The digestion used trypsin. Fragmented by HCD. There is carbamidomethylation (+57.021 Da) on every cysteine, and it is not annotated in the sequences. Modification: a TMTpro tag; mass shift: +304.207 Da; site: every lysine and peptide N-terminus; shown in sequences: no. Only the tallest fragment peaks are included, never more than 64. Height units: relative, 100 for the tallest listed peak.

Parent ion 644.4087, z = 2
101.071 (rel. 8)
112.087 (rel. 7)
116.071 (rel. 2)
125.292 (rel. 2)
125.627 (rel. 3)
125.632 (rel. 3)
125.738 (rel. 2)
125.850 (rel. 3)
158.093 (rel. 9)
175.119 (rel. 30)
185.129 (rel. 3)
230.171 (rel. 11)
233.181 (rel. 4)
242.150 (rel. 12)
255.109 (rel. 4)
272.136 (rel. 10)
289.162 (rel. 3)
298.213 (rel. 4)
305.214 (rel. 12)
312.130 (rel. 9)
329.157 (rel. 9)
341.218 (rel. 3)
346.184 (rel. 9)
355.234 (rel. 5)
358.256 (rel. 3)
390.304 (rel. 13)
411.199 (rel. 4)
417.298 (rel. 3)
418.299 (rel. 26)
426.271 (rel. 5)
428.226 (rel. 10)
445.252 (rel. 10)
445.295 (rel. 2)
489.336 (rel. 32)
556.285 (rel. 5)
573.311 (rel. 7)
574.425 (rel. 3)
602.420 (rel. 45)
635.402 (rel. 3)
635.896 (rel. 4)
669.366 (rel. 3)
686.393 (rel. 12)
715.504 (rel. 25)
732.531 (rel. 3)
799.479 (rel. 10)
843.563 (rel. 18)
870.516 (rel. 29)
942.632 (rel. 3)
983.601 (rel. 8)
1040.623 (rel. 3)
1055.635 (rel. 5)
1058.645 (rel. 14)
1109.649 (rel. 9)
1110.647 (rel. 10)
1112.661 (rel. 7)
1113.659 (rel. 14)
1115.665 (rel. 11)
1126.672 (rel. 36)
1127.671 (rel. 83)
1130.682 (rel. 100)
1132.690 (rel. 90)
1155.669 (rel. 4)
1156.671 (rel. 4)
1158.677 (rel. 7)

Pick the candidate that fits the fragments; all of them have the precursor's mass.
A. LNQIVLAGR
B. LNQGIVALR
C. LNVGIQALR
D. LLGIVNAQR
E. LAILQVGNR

E, LAILQVGNR. Totals of matched b and y ions: 3 for A, 3 for B, 3 for C, 3 for D and 14 for E.

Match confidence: confident, 99%
Fragment assignments:
175.12 y1
289.16 y2
346.18 y3
445.25 y4
573.31 y5
686.39 y6
799.48 y7
870.52 y8
418.30 b1
489.34 b2
602.42 b3
715.50 b4
843.56 b5
942.63 b6
158.09 y1-NH3
272.14 y2-NH3
329.16 y3-NH3
428.23 y4-NH3
556.29 y5-NH3
669.37 y6-NH3
390.30 a1
574.43 a3
635.40 prec-H2O++
635.90 prec-NH3++
298.21 AIL internal
341.22 LQV internal
355.23 ILQ internal
426.27 AILQ internal
101.07 immonium Q
112.09 immonium R-NH3
305.21 cleaved tag